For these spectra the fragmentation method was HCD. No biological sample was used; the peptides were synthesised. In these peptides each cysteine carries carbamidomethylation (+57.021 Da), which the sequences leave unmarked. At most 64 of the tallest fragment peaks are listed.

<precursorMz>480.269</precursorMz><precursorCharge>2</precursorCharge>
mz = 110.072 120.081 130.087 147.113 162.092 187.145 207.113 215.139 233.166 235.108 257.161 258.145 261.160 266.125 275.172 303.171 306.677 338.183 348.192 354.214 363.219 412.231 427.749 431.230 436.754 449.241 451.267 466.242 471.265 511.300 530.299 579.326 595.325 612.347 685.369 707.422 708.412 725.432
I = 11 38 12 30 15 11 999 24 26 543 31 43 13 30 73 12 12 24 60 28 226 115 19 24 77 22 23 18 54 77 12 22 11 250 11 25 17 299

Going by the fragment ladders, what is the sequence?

The 2+ precursor at m/z 480.269 corresponds to a neutral mass of 958.523 Da.

Series: y; read from: C-terminus; start: water plus a proton (19.018):
y1 147.113: +128.095 = K
y2 275.172: +128.059 = Q
y3 412.231: +137.059 = H
y4 511.300: +99.069 = V
y5 612.347: +101.047 = T
y6 725.432: +113.085 = L/I
Remaining mass between the last y ion and MH+: 234.10 = possibly A + Y, or F + S, or H + P

With a proton (1.007) as the starting point, the b ladder from the N-terminus reads:
b2 235.108: +234.101 = possibly A + Y, or F + S, or H + P
b3 348.192: +113.084 = L/I
b4 449.241: +101.049 = T
b6 685.369: +236.128 = possibly H + V
Between the last b ion and the whole peptide (MH+ - H2O): 256.15 = possibly K + Q

Together the steps give <gap 234.101>LTVHQK, with each open stretch written as its mass. Read L as L or I.

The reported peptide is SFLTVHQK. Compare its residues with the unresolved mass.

234.101 Da is SF, whose residues add up to 234.100.
Whole peptide: calculated 958.524 Da, measured 958.523.

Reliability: 99%
Assigned peaks:
* 110.072 = imm. H
* 120.081 = imm. F
* 130.087 = y1-NH3+
* 147.113 = y1+
* 187.145 = internal LT-CO
* 207.113 = a2+
* 215.139 = internal LT
* 233.166 = internal FL-CO
* 235.108 = b2+
* 257.161 = y2-H2O+
* 258.145 = y2-NH3+
* 261.160 = internal FL
* 266.125 = internal HQ
* 275.172 = y2+
* 306.677 = y5++
* 338.183 = internal TVH
* 348.192 = b3+
* 354.214 = y6-H2O++
* 363.219 = y6++
* 412.231 = y3+
* 427.749 = y7-H2O++
* 431.230 = b4-H2O+
* 436.754 = y7++
* 449.241 = b4+
* 451.267 = internal LTVH
* 466.242 = internal TVHQ
* 471.265 = prec-H2O++
* 511.300 = y4+
* 530.299 = b5-H2O+
* 595.325 = y5-NH3+
* 612.347 = y5+
* 685.369 = b6+
* 707.422 = y6-H2O+
* 708.412 = y6-NH3+
* 725.432 = y6+